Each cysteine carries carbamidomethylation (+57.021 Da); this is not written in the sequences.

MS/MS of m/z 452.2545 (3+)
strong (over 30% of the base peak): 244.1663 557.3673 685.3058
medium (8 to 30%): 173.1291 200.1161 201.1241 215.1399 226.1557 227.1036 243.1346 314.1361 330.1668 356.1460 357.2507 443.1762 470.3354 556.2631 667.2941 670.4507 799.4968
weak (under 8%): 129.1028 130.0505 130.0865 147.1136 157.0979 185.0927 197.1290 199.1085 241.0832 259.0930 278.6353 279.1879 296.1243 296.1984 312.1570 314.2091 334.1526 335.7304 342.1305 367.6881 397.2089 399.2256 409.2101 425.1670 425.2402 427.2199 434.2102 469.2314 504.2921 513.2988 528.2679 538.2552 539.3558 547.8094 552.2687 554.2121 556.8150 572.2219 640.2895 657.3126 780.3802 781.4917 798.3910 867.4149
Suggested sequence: IESPEEISLLPK - 99%
Formula: C61H103N13O21; Calculated mass: 1353.7391 Da; Precursor mass error: +1.9 ppm; Matched intensity: 92%; From protein: 5-formyltetrahydrofolate cyclo-ligase (MTHFS, P49914); Location: 95-106; Measured neutral mass: 1353.742 Da; Order taken from the database: I1-E2
Fragment matches:
* 129.1028 = y1-H2O
* 130.0865 = y1-NH3
* 147.1136 = y1
* 157.0979 = int. SP-CO
* 173.1291 = int. IS-CO
* 185.0927 = int. SP
* 199.1085 = int. PE-CO
* 201.1241 = int. IS
* 215.1399 = a2
* 226.1557 = y2-H2O
* 227.1036 = int. PE
* 241.0832 = int. EE-H2O
* 243.1346 = b2
* 244.1663 = y2
* 259.0930 = int. EE
* 279.1879 = y5(2+)
* 296.1243 = int. ESP-H2O
* 296.1984 = int. ISL-H2O
* 312.1570 = b3-H2O
* 314.1361 = int. ESP
* 314.2091 = int. ISL
* 330.1668 = b3
* 335.7304 = y6(2+)
* 356.1460 = int. PEE
* 357.2507 = y3
* 399.2256 = a4
* 409.2101 = b4-H2O
* 427.2199 = b4
* 443.1762 = int. ESPE
* 469.2314 = int. PEEI
* 470.3354 = y4
* 504.2921 = y9-H2O(2+)
* 513.2988 = y9(2+)
* 528.2679 = a5
* 538.2552 = b5-H2O
* 539.3558 = y5-H2O
* 547.8094 = y10-H2O(2+)
* 556.2631 = b5
* 556.8150 = y10(2+)
* 557.3673 = y5
* 657.3126 = a6
* 667.2941 = b6-H2O
* 670.4507 = y6
* 685.3058 = b6
* 780.3802 = b7-H2O
* 781.4917 = y7-H2O
* 798.3910 = b7
* 799.4968 = y7
* 867.4149 = b8-H2O

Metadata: Sample source (organism): Homo sapiens. Enzyme: trypsin. The data were collected using HCD fragmentation.